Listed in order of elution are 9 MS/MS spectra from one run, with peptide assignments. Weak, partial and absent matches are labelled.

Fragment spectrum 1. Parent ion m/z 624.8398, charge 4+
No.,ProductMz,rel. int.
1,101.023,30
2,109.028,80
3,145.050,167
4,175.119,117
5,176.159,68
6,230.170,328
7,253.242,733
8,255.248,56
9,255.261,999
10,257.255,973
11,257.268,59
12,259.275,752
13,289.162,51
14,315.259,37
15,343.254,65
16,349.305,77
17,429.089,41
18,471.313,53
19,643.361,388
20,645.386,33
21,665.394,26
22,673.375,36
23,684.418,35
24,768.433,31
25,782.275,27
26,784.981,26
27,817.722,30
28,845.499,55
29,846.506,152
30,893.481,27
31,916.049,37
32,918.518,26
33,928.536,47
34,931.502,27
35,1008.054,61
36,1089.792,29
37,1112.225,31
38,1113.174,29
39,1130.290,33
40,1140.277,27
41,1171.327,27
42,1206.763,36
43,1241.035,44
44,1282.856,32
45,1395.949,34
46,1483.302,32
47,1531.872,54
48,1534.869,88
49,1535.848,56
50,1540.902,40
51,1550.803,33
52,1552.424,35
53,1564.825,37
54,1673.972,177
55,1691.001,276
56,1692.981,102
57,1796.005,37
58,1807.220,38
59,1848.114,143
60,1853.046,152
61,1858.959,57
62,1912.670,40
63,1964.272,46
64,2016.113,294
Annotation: nothing assigned
Match: not identified

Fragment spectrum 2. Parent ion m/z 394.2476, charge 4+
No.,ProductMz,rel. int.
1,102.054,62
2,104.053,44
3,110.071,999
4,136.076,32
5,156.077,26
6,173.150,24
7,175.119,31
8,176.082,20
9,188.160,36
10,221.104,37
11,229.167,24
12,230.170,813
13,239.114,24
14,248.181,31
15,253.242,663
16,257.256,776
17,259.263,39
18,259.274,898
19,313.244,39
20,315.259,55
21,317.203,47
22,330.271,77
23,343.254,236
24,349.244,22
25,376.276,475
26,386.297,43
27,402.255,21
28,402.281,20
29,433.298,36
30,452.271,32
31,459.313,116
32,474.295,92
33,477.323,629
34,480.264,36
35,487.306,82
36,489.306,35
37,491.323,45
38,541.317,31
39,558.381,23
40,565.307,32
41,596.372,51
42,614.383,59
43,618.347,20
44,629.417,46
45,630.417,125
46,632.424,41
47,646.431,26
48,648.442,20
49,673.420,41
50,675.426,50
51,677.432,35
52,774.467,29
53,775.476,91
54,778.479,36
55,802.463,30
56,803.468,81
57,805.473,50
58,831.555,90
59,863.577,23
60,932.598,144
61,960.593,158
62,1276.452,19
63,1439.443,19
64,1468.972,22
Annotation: imm(E) at 102.054, imm(M) at 104.053, imm(H) at 110.071, tag ion at 230.170, a1 at 315.259, b1 at 343.254, y1 at 376.276, y2-H2O at 459.313, b2 at 474.295, y2 at 477.323, y3-H2O at 596.372, y3 at 614.383, MK[TMT6plex]E internal at 618.347, b3 at 831.555, a4 at 932.598, b4 at 960.593
Match: [TMT6plex]-LMK[TMT6plex]EHTK[TMT6plex]
Estimated confidence: almost certain
Runners-up: none
Modified residues: a TMT 6/10/11-plex tag on the N-terminus, a TMT 6/10/11-plex tag on K3 and a TMT 6/10/11-plex tag on K7; Mass error: -1.1 ppm; Explained intensity: 50%; Bond coverage: 6 of 6; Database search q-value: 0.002; Protein match: Endoplasmic reticulum transmembrane protein (MGAL_10B048611, A0A8B6F1A7); Protein positions: 216-222

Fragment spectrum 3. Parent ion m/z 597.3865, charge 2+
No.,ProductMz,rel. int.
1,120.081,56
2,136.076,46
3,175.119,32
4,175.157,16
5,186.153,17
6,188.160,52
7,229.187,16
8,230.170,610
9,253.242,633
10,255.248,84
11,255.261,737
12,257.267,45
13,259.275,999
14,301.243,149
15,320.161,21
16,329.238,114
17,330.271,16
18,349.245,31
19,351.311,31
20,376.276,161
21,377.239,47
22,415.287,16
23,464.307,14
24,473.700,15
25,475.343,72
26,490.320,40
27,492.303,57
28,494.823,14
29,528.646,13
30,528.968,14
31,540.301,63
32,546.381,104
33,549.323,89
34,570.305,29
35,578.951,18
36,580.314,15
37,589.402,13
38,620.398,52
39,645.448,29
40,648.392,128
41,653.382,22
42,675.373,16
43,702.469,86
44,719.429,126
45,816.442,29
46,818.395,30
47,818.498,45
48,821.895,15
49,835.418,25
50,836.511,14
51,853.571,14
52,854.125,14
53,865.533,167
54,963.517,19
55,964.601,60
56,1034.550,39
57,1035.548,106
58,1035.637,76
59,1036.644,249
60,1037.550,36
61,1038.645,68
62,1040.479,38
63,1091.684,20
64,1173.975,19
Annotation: imm(Y) at 136.076, tag ion at 230.170, a1 at 301.243, YGV internal at 320.161, b1 at 329.238, y1 at 376.276, a2 at 464.307, y2 at 475.343, b2 at 492.303, y3 at 546.381, b3 at 549.323, a4 at 620.398, y4 at 645.448, b4 at 648.392, y5 at 702.469, b5 at 719.429, b6 at 818.498, y6 at 865.533
Match: [TMT6plex]-VYGVAVK[TMT6plex]
Estimated confidence: highly likely
Runners-up: none
Modified residues: a TMT 6/10/11-plex tag on the N-terminus and a TMT 6/10/11-plex tag on K7; Mass error: -0.1 ppm; Explained intensity: 34%; Bond coverage: 6 of 6; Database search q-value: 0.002

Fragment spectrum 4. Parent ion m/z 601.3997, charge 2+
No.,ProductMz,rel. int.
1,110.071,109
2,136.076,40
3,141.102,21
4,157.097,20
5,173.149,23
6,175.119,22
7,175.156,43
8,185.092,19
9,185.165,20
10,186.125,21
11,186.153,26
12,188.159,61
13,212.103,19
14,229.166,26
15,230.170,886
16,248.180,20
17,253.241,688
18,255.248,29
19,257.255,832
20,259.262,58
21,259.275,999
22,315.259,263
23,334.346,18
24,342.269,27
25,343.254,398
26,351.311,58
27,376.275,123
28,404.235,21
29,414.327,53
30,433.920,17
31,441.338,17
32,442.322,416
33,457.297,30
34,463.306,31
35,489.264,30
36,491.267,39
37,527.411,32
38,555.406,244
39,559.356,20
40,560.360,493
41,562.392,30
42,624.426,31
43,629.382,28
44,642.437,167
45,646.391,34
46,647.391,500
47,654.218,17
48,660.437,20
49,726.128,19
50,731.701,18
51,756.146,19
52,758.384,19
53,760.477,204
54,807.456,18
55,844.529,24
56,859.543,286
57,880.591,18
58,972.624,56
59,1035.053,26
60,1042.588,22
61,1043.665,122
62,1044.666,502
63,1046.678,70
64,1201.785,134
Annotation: tag ion at 230.170, a1 at 315.259, b1 at 343.254, y1 at 376.275, a2 at 414.327, b2 at 442.322, y2 at 463.306, a3 at 527.411, b3 at 555.406, y3 at 560.360, b4-H2O at 624.426, y4-H2O at 629.382, b4 at 642.437, y4 at 647.391, y5 at 760.477, y6 at 859.543, precursor at 1201.785
Match: [TMT6plex]-IVISPSK[TMT6plex]
Estimated confidence: highly likely
Runners-up: none
Modified residues: a TMT 6/10/11-plex tag on the N-terminus and a TMT 6/10/11-plex tag on K7; Mass error: +0.1 ppm; Explained intensity: 49%; Bond coverage: 6 of 6; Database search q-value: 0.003

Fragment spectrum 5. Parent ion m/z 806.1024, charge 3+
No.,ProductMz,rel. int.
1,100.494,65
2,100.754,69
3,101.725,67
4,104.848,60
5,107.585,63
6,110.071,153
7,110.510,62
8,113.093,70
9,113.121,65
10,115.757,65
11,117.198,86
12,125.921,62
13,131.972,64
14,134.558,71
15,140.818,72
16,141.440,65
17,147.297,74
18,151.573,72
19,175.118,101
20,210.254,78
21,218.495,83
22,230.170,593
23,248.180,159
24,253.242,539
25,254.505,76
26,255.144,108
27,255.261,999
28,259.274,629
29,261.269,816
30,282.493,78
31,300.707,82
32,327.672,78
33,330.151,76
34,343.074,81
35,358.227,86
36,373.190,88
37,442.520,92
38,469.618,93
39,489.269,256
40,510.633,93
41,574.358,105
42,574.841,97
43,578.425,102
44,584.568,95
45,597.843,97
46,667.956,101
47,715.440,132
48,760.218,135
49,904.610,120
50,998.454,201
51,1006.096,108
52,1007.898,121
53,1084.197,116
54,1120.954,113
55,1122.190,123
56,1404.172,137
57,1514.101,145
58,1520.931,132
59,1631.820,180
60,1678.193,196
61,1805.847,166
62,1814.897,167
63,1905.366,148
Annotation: y1 at 175.118, tag ion at 230.170, y2-NH3 at 255.144, b2 at 358.227, b3 at 489.269, b5 at 715.440, y8 at 998.454
Match: [TMT6plex]-AGMIIASTSK[TMT6plex]PYEYSSPR
Estimated confidence: more likely than not
Runners-up: none

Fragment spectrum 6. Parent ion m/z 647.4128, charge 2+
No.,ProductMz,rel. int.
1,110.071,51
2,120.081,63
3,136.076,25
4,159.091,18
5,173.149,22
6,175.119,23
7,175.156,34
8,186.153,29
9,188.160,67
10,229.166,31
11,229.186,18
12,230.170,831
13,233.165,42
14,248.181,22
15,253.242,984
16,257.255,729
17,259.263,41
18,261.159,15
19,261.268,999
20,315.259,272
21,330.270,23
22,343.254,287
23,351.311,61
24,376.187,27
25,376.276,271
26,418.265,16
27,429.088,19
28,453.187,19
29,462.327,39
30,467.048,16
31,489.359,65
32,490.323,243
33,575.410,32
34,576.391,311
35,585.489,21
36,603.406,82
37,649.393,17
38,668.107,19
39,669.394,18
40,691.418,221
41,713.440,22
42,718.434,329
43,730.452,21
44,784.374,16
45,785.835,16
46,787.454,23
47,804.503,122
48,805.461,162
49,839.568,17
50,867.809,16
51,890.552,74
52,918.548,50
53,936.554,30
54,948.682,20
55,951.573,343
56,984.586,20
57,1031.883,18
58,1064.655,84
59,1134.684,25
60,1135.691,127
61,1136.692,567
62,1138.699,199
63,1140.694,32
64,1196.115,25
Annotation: imm(F) at 120.081, tag ion at 230.170, a1 at 315.259, b1 at 343.254, FID internal at 376.187, y1 at 376.276, a2 at 462.327, y2 at 489.359, b2 at 490.323, a3 at 575.410, y3 at 576.391, b3 at 603.406, y4 at 691.418, b4 at 718.434, b5-H2O at 787.454, y5 at 804.503, b5 at 805.461, a6 at 890.552, b6 at 918.548, y6 at 951.573
Match: [TMT6plex]-IFIDSIK[TMT6plex]
Estimated confidence: more likely than not
Runners-up: [TMT6plex]-LFIDSIK[TMT6plex] - less likely
Leucine and isoleucine cannot be told apart here.

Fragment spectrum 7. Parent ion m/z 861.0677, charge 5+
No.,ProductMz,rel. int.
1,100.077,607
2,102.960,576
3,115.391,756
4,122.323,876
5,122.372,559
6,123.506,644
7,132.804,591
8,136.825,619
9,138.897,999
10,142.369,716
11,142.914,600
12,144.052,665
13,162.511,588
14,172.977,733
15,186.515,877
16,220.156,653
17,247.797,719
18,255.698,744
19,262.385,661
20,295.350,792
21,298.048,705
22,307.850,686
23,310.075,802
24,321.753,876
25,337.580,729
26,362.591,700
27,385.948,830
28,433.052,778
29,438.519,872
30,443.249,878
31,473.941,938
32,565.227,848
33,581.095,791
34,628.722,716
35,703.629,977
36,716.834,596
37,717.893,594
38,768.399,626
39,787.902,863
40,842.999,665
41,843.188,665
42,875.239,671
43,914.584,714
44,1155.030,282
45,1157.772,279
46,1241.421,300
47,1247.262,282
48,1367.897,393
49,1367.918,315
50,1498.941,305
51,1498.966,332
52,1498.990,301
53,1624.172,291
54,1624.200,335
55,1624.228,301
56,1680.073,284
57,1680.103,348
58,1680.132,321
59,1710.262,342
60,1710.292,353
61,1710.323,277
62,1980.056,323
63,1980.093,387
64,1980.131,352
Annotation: nothing assigned
Match: no peptide assigned

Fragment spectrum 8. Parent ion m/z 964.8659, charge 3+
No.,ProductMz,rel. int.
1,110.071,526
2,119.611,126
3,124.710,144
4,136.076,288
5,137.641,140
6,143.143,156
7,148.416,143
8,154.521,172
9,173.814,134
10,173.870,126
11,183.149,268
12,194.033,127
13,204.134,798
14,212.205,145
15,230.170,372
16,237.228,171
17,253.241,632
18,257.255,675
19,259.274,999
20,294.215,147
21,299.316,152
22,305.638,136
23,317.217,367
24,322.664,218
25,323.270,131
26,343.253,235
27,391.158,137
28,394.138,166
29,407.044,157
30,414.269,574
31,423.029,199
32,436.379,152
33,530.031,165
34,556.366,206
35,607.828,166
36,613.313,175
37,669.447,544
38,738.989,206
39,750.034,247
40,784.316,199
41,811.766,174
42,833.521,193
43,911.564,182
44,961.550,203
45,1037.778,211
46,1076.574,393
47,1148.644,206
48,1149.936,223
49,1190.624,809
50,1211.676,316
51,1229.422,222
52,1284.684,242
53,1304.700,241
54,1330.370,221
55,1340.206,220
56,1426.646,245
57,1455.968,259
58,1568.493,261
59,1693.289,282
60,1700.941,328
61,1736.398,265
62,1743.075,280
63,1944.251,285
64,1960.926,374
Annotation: nothing assigned
Match: not identified

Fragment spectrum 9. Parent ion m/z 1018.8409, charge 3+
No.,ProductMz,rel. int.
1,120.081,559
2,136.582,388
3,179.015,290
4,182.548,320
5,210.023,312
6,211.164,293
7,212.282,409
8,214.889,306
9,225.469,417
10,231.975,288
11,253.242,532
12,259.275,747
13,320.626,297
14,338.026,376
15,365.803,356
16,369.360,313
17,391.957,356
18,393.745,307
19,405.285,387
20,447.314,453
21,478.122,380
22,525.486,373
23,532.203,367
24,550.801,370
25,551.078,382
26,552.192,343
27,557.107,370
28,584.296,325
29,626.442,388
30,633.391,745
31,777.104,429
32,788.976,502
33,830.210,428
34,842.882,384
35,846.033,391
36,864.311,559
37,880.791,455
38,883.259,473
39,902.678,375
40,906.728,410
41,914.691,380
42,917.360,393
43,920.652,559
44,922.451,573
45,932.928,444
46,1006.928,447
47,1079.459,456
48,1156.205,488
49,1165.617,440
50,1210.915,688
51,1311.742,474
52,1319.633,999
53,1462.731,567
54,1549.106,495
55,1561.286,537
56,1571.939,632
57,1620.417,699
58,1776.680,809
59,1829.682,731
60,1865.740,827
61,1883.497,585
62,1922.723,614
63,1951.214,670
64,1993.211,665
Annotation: nothing assigned
Match: none found

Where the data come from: Sample: Mytilus galloprovincialis. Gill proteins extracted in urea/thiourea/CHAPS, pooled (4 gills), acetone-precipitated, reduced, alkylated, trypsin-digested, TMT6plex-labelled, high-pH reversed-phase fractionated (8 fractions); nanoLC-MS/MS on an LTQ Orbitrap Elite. The peptides result from digestion with trypsin. The instrument used was LTQ Orbitrap Elite.